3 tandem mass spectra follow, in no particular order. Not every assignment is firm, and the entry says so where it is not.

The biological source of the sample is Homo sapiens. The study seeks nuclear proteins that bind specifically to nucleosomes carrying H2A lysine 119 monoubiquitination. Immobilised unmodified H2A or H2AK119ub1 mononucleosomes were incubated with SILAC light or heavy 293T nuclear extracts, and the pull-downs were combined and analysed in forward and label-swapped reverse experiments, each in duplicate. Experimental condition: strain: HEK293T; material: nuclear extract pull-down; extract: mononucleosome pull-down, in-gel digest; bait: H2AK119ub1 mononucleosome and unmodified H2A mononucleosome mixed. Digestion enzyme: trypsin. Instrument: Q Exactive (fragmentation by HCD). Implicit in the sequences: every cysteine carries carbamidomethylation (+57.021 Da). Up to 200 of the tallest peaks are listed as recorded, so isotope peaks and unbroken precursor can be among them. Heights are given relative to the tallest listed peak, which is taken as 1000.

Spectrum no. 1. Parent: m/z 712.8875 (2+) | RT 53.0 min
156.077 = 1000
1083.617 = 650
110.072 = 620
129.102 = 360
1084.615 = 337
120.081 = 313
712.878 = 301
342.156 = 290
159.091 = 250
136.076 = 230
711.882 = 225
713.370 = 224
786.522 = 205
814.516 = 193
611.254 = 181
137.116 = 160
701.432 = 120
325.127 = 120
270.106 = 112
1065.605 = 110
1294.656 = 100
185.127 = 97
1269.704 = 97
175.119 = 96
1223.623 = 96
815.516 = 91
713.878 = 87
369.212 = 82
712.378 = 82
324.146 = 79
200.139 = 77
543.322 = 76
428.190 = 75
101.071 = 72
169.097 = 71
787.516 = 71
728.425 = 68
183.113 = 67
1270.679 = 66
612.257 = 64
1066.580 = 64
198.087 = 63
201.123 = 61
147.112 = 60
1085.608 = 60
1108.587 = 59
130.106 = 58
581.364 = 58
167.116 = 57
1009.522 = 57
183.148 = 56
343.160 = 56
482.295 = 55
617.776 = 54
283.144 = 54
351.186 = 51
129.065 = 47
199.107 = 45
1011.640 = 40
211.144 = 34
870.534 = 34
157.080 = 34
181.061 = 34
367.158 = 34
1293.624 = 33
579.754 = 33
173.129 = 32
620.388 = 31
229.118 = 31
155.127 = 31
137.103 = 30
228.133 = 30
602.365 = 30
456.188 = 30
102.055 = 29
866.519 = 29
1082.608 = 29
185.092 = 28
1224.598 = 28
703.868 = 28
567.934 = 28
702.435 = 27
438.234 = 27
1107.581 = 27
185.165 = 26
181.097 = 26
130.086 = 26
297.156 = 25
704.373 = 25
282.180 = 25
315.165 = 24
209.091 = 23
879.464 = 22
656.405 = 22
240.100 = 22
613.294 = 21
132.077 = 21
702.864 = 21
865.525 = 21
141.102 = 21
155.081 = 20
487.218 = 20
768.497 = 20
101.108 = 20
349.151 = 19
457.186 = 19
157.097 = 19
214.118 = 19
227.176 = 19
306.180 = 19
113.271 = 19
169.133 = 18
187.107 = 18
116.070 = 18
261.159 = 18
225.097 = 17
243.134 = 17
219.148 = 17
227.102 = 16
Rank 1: R[Label:13C(6)15N(4)]PAGPLVLPGDWH (65%)
Assigned peaks: 101.071 -> int. AG-CO, 110.072 -> H immonium, 129.065 -> int. AG, 141.102 -> int. PA-CO, 155.081 -> int. GP, 156.077 -> y(1), 157.080 -> y(1) isotope, 159.091 -> W immonium, 169.097 -> int. PA, 183.148 -> int. PL-CO, 211.144 -> int. PL, 270.106 -> int. PGD, 324.146 -> y(2)-H2O, 342.156 -> y(2), 343.160 -> y(2) isotope, 456.188 -> int. PGDW, 602.365 -> b(6), 611.254 -> y(5), 612.257 -> y(5) isotope, 701.432 -> b(7), 702.435 -> b(7) isotope, 786.522 -> a(8), 814.516 -> b(8), 815.516 -> b(8) isotope, 1065.605 -> b(11)-H2O, 1083.617 -> b(11), 1084.615 -> b(11) isotope, 1269.704 -> b(12)

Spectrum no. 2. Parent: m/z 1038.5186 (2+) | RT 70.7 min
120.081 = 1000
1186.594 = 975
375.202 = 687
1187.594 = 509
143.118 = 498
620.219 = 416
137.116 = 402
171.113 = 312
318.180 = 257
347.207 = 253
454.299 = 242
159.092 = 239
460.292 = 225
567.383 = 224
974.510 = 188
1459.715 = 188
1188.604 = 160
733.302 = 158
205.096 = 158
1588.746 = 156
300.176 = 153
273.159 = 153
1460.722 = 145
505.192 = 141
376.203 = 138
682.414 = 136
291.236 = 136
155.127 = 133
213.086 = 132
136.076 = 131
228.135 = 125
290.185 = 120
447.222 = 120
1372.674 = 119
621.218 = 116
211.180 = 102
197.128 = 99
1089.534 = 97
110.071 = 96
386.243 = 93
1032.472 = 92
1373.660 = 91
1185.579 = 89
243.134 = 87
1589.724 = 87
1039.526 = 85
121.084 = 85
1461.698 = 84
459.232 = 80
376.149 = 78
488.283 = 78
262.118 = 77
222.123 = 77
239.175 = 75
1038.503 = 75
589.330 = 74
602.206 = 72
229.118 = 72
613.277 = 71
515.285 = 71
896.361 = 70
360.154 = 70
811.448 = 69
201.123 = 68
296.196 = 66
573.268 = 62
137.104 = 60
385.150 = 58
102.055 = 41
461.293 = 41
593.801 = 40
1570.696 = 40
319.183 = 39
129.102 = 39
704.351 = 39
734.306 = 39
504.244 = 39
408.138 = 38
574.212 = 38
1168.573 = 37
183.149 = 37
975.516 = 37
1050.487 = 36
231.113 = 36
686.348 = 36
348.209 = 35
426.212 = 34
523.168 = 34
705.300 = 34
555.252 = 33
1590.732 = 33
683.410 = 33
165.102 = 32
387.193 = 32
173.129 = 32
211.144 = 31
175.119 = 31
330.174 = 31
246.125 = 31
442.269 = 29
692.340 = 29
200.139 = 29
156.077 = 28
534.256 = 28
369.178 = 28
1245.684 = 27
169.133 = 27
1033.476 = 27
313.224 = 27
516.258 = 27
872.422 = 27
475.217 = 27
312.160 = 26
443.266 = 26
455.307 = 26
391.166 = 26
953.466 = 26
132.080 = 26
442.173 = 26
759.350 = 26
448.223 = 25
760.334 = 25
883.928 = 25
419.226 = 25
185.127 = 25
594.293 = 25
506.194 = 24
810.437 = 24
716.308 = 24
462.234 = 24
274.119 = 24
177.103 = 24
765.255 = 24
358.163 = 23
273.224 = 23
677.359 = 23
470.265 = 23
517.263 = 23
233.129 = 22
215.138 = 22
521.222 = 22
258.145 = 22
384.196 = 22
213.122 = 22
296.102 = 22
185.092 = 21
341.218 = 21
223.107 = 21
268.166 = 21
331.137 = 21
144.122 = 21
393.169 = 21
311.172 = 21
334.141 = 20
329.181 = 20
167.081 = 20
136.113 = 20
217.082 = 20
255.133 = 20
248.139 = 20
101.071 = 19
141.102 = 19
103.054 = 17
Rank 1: GIFGIESWPDYEDIYK[Label:13C(6)15N(2)]K[Label:13C(6)15N(2)] (99%)
Modified residues: a heavy SILAC label on K16 and a heavy SILAC label on K17; Error: +0.2 ppm; Share of listed intensity explained: 71%; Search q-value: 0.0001
Assigned peaks: 102.055 -> E immonium, 120.081 -> F immonium, 121.084 -> F immonium isotope, 136.076 -> Y immonium, 137.116 -> y(1)-H2O, 143.118 -> a(2), 144.122 -> a(2) isotope, 155.127 -> y(1), 159.092 -> W immonium, 171.113 -> b(2), 177.103 -> int. FG-CO, 185.092 -> int. PD-CO, 201.123 -> int. DI-CO, 205.096 -> int. FG, 213.086 -> int. PD, 215.138 -> int. IE-CO, 217.082 -> int. ES, 229.118 -> int. DI, 243.134 -> int. IE, 246.125 -> int. SW-CO, 273.224 -> y(2)-H2O, 274.119 -> int. SW, 290.185 -> a(3), 291.236 -> y(2), 318.180 -> b(3), 319.183 -> b(3) isotope, 347.207 -> a(4), 348.209 -> a(4) isotope, 358.163 -> int. EDI, 375.202 -> b(4), 376.149 -> int. PDY, 376.203 -> b(4) isotope, 408.138 -> int. DYE, 447.222 -> int. FGIE, 448.223 -> int. FGIE isotope, 454.299 -> y(3), 455.307 -> y(3) isotope, 460.292 -> a(5), 461.293 -> a(5) isotope, 488.283 -> b(5), 505.192 -> int. PDYE, 506.194 -> int. PDYE isotope, 521.222 -> int. YEDI, 523.168 -> int. DYED, 567.383 -> y(4), 593.801 -> y(9) 2+, 620.219 -> int. PDYED, 621.218 -> int. PDYED isotope, 682.414 -> y(5), 686.348 -> b(7)-H2O, 733.302 -> int. PDYEDI, 734.306 -> int. PDYEDI isotope, 811.448 -> y(6), 872.422 -> b(8)-H2O, 953.466 -> y(15) 2+, 974.510 -> y(7), 975.516 -> y(7) isotope, 1089.534 -> y(8), 1168.573 -> y(9)-H2O, 1186.594 -> y(9), 1187.594 -> y(9) isotope, 1188.604 -> y(9) 2nd isotope, 1372.674 -> y(10), 1459.715 -> y(11), 1460.722 -> y(11) isotope, 1588.746 -> y(12)

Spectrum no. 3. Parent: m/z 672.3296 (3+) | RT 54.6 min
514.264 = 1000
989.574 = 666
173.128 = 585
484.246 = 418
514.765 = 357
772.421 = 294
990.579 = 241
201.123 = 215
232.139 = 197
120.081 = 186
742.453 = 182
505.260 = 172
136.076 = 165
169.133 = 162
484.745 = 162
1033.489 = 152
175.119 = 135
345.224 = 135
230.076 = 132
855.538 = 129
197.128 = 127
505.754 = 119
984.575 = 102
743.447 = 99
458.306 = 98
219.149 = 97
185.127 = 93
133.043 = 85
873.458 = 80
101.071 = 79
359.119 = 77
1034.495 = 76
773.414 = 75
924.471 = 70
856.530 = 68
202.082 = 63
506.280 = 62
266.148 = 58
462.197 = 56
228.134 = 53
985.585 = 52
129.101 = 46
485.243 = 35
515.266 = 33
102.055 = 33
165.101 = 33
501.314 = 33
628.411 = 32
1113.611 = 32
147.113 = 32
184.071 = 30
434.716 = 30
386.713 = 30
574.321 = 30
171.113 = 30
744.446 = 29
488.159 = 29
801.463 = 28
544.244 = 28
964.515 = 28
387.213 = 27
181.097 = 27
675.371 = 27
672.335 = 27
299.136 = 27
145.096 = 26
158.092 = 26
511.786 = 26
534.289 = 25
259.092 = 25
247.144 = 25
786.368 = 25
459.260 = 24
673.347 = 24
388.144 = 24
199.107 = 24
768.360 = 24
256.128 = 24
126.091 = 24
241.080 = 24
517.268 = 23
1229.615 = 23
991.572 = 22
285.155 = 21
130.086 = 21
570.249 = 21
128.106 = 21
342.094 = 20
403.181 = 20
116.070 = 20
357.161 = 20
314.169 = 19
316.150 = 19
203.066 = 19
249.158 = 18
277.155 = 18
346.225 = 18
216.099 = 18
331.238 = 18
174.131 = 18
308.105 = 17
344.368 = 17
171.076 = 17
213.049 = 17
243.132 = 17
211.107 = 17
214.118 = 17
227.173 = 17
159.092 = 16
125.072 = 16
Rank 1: TVDSQGPTPVCTPTFLER[Label:13C(6)15N(4)] (99%)
Modified residues: a heavy SILAC label on R18; Error: -1.8 ppm; Share of listed intensity explained: 24%; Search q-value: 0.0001
Assigned peaks: 101.071 -> Q immonium, 102.055 -> E immonium, 120.081 -> F immonium, 133.043 -> C(cam) immonium, 173.128 -> a(2), 174.131 -> a(2) isotope, 185.127 -> y(1), 201.123 -> b(2), 256.128 -> int. GPT, 314.169 -> y(2), 316.150 -> b(3), 357.161 -> int. PVC, 386.713 -> y(6) 2+, 387.213 -> y(6) 2+ isotope, 388.144 -> int. DSQG, 403.181 -> b(4), 459.260 -> int. PTFL, 570.249 -> b(6)-H2O, 574.321 -> y(4), 675.371 -> y(5), 772.421 -> y(6), 786.368 -> b(8), 1033.489 -> y(8), 1034.495 -> y(8) isotope, 1229.615 -> y(10)